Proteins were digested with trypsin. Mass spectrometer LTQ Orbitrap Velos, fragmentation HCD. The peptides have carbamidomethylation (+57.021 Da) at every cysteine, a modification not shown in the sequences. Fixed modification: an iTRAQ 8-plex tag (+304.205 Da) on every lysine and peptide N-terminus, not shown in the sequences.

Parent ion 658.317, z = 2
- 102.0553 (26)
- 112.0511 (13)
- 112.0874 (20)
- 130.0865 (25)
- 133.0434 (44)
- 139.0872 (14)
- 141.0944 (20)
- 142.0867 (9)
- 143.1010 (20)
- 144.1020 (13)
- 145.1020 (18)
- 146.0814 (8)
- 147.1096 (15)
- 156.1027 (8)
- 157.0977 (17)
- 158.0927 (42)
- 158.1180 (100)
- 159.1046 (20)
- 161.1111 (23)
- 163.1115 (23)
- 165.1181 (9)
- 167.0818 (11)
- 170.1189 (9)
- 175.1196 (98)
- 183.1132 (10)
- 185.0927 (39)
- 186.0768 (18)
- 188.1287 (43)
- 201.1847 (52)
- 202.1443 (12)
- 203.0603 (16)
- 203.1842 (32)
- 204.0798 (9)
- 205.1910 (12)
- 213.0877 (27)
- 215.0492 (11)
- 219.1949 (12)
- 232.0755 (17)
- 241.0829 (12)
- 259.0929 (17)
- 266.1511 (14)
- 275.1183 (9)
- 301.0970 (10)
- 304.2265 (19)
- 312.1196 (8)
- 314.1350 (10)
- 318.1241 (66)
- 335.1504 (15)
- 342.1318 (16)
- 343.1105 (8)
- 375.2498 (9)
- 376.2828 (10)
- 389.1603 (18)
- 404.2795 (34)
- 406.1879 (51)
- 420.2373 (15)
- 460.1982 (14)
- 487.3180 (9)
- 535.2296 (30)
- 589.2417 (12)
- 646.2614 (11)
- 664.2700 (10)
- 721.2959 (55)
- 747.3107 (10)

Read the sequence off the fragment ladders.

From precursor m/z 658.317 and charge 2+, the neutral mass comes to 1314.619 Da.

y ladder, starting at 19.018 for water plus a proton, read from the C-terminus:
y1 175.1196: +156.1018 = R
y2 335.1504: +160.0308 = C(+57.02)
y3 406.1879: +71.0375 = A
y4 535.2296: +129.0417 = E
y5 664.2700: +129.0404 = E
Final y -> MH+: 651.36 = unidentified residues

From these steps alone: <gap 651.36>EEACR.

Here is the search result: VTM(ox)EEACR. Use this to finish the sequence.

651.36 = (itraq8)-VTM(ox) (calculated 651.357)
Peptide mass: 1314.621 Da (calculated).

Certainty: 99%
Assignments:
102.06: imm E
112.09: imm R-NH3
133.04: imm C(cam)
158.09: y1-NH3
175.12: y1
318.12: y2-NH3
335.15: y2
376.28: a1
389.16: y3-NH3
404.28: b1
406.19: y3
487.32: b2-H2O
535.23: y4
646.26: y5-H2O
664.27: y5
747.31: y6-CH4SO